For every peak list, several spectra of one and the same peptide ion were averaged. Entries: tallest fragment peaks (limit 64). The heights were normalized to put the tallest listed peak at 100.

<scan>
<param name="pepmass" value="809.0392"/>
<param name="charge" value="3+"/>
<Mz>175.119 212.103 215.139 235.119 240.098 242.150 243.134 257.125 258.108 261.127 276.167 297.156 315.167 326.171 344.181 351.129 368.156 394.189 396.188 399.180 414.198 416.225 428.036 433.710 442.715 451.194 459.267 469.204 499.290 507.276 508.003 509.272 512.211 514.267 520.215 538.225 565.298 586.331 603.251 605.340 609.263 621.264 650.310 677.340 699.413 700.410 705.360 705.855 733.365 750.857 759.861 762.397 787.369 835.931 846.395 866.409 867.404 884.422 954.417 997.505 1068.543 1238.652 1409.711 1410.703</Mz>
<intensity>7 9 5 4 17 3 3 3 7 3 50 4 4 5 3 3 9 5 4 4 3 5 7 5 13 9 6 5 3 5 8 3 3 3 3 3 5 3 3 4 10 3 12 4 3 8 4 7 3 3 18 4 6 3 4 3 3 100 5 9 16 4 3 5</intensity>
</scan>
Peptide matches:
* EQQTS[Phospho]TFLGN[Deamidated]GIAIPHGTTDTR (confidence 0.40)
* EQQT[Phospho]STFLGN[Deamidated]GIAIPHGTTDTR (confidence 0.35)
* EQQTST[Phospho]FLGN[Deamidated]GIAIPHGTTDTR (confidence 0.25)
The peaks do not settle the modification site.
Protein's organism: Escherichia coli
Assignments under the best match:
175.119  y1
235.119  internal PH
240.098  b2-H2O
242.150  internal GIA
257.125  internal QQ
258.108  b2
276.167  y2
368.156  b3-H2O
394.189  y7++
433.710  y8-H2O++
442.715  y8++
469.204  b4-H2O
609.263  internal PHGTTD
650.310  y6
677.340  y13++
705.855  y14++
762.397  y15++
787.369  y7
835.931  y16++
866.409  y8-H2O
867.404  y8-NH3
884.422  y8
997.505  y9
1068.543  y10
1238.652  y12
1410.703  y14

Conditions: Sample organism: Escherichia coli. Fragmentation = HCD.